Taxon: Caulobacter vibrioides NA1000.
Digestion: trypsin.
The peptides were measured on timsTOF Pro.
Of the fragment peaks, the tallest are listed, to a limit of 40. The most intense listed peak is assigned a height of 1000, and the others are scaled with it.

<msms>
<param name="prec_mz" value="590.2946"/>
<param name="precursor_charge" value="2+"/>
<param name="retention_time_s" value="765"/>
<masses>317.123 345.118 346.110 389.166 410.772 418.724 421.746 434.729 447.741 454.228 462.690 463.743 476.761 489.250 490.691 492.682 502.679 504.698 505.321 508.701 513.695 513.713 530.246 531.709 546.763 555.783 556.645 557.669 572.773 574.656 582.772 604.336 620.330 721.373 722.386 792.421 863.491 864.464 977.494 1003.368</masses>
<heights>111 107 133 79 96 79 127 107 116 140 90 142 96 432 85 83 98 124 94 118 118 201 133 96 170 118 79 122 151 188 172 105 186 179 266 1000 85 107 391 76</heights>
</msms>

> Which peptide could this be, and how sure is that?
AMNAATDTTKR (0.99)

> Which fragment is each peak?
317.12 -> b3, 389.17 -> internal ATDT, 489.25 -> y9²⁺, 620.33 -> y5, 721.37 -> y6, 792.42 -> y7, 977.49 -> y9

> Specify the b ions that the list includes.
b3.

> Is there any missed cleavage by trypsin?
n = 1; after K10.

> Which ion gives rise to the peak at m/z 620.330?
The peak at m/z 620.330 belongs to y5, i.e. the last 5 residues (DTTKR), charge 1+.